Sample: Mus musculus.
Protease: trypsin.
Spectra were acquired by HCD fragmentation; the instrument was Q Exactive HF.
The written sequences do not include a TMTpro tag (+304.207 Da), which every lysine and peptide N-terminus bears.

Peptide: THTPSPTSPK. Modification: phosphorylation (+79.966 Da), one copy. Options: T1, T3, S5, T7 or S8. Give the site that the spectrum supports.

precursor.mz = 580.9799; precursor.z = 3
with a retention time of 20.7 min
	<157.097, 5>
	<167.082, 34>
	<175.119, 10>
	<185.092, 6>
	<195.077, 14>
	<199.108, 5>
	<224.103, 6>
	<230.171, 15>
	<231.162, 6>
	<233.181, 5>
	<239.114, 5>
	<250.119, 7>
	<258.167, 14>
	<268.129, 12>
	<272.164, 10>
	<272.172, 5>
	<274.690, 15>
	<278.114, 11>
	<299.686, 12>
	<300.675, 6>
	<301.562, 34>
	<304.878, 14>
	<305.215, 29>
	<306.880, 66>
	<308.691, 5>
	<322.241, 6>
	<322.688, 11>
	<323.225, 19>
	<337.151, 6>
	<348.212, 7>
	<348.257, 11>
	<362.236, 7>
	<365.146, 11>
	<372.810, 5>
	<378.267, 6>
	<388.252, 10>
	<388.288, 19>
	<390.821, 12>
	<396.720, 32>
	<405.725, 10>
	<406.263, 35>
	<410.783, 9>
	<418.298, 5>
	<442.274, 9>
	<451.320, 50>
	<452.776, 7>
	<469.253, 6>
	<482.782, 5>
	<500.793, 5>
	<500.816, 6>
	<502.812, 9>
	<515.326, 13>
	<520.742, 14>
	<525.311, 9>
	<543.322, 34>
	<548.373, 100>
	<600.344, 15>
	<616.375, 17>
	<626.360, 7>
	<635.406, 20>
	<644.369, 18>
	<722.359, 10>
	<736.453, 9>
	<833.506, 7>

Looking at b(3)^2+ at 322.688 and b(3) at 644.369, the match is with S5, not with T3. S5 accounts for y(4) at 736.453 and y(5) at 833.506, which T7 cannot do. The ion evidence from y(3) at 635.406, y(4) at 736.453 and y(5) at 833.506 matches a modified S5 and not a modification on S8. S5 is the site: THTPS[+79.9663]PTSPK.

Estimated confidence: 0.99
Peak labels: 548.373 [y(2)] | 451.320 [y(1)] | 406.263 [b(1)] | 543.322 [b(2)] | 305.215 [whole tag] | 635.406 [y(3)] | 644.369 [b(3)] | 616.375 [a(3)] | 274.690 [y(2)^2+] | 515.326 [a(2)] | 322.688 [b(3)^2+] | 405.725 [b(5)-H3PO4^2+] | 272.164 [b(2)^2+] | 736.453 [y(4)] | 525.311 [b(2)-H2O] | 833.506 [y(5)] | 626.360 [b(3)-H2O] | 378.267 [a(1)]